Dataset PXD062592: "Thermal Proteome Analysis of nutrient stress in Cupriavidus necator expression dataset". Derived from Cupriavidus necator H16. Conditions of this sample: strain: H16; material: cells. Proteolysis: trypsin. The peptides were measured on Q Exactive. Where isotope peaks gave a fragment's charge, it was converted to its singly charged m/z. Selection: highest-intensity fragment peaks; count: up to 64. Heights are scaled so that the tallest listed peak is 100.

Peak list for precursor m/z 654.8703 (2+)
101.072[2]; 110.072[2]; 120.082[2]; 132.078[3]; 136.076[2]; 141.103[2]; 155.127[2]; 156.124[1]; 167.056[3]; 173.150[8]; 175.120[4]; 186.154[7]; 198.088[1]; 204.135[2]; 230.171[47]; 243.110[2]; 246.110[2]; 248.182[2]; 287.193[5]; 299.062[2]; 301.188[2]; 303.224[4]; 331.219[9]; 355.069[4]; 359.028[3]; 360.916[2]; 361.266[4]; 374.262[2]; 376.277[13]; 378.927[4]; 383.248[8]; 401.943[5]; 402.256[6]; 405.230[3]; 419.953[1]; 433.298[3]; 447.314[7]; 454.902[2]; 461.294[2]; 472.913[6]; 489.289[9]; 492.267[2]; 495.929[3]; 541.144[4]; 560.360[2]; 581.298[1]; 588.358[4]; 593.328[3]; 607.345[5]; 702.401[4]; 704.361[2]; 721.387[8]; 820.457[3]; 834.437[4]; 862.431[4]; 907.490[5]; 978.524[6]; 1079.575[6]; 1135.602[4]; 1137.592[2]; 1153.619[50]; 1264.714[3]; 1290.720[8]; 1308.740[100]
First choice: (tmt)-TASVNC(cam)AK(tmt), 0.99
Formula: C49[13C]8H99N13[15N]2O17S
Theoretical neutral mass: 1307.7273 Da
Intensity explained: 57%
Backbone bonds with an ion: 7 of 7
From protein: Lysozyme C (LYZ, P00698)
Protein positions: 107-114
Protein's organism: Gallus gallus
Precursor neutral mass: 1307.726 Da
Termini: one end was not made by the enzyme
Stretches of unproven order: none
Ion assignments: y1+ 376.28 | y2+ 447.31 | y3+ 607.35 | y4+ 721.39 | y5+ 820.46 | y6+ 907.49 | y7+ 978.52 | b1+ 331.22 | b2+ 402.26 | b3+ 489.29 | b4+ 588.36 | b5+ 702.40 | b6+ 862.43 | y4-NH3+ 704.36 | a1+ 303.22 | a2+ 374.26 | a3+ 461.29 | a4+ 560.36 | a6+ 834.44 | precursor+ 1308.74 | cleaved tag 230.17